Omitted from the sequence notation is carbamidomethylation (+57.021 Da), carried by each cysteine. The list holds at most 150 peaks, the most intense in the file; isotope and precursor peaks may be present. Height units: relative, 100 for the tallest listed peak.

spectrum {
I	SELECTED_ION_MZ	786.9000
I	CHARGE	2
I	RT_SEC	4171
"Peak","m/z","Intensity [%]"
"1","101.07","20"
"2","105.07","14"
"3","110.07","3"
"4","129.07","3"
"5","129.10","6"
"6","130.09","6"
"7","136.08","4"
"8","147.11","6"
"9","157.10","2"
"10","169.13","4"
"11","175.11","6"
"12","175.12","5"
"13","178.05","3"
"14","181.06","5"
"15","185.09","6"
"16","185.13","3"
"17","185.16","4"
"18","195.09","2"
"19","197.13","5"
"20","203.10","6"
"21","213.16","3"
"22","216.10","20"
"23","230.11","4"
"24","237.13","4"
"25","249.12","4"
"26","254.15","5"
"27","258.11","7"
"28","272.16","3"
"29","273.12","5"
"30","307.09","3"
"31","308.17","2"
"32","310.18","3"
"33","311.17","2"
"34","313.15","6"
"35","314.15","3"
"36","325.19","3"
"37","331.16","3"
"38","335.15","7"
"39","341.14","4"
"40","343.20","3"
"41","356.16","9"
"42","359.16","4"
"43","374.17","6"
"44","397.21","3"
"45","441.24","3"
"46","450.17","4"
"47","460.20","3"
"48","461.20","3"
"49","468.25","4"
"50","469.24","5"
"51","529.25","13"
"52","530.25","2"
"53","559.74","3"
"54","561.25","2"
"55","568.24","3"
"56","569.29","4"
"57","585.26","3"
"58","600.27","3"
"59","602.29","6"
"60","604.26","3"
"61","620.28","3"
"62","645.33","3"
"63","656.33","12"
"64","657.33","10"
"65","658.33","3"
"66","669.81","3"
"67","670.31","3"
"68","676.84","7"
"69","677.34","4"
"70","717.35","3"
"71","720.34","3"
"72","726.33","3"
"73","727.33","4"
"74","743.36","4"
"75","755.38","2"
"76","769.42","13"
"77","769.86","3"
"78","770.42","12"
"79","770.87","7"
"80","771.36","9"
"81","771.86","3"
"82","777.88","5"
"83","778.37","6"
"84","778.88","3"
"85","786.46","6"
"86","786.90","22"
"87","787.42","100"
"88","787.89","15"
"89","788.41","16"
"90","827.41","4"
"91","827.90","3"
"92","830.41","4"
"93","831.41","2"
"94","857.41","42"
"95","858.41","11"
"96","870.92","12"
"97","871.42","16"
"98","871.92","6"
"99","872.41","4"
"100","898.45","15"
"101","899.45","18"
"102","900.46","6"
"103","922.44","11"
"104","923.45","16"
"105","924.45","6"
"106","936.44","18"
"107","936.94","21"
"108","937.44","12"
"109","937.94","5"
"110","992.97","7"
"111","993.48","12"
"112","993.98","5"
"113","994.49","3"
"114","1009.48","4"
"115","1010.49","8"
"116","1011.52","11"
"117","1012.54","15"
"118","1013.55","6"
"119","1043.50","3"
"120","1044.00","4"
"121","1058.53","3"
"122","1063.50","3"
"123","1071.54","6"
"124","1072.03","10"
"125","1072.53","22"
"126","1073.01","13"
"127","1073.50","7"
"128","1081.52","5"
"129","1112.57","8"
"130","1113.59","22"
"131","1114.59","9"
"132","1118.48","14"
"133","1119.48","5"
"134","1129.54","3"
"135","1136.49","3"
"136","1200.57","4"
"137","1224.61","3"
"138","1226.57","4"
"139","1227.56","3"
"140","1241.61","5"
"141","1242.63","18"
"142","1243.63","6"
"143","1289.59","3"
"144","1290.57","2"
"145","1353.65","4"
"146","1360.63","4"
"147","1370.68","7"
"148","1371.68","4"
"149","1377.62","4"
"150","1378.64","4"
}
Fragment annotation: 147.11 = y1 +K, 310.18 = y2 +Y, 397.21 = y3 +S, 468.25 = y4 +A, 569.29 = y5 +T, 656.33 = y6 +S, 769.42 = y7 +L, 898.45 = y8 +E, 1011.52 = y9 +L, 1112.57 = y10 +T, 1241.61 = y11 +E, 203.10 = b2 +TT, 331.16 = b3 +Q, 460.20 = b4 +E, 561.25 = b5 +T, 129.10 = y1-H2O, 130.09 = y1-NH3, 1224.61 = y11-NH3, 676.84 = y12-NH3++, 185.09 = b2-H2O, 313.15 = b3-H2O, 899.45 = b8-NH3, 175.11 = a2, 777.88 = p-NH3++, 341.14 = int(TQE-H2O), 359.16 = int(TQE), 101.07 = immonium Q, 136.08 = immonium Y, 657.33 = y6 13C, 658.33 = y6 13C2, 677.34 = y12-NH3++ 13C, 900.46 = b8-NH3 13C
Peptide call: TTQETLELSTASYK with an M+1 precursor
Confidence: fairly confident
Modified residues: none
Molecular formula: C67H110N16O27
Bond coverage: 12 of 13
Precursor neutral mass: 1571.785 Da (M+1 peak)
Residues the ladder does not order: none

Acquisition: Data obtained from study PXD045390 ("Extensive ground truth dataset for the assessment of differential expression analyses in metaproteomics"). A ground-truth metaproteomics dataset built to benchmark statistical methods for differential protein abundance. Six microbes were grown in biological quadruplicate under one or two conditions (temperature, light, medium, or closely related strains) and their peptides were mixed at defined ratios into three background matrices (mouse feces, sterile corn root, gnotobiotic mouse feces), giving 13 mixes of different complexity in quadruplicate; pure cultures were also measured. The digestion used trypsin. Recorded with HCD fragmentation (instrument: Orbitrap Exploris 480).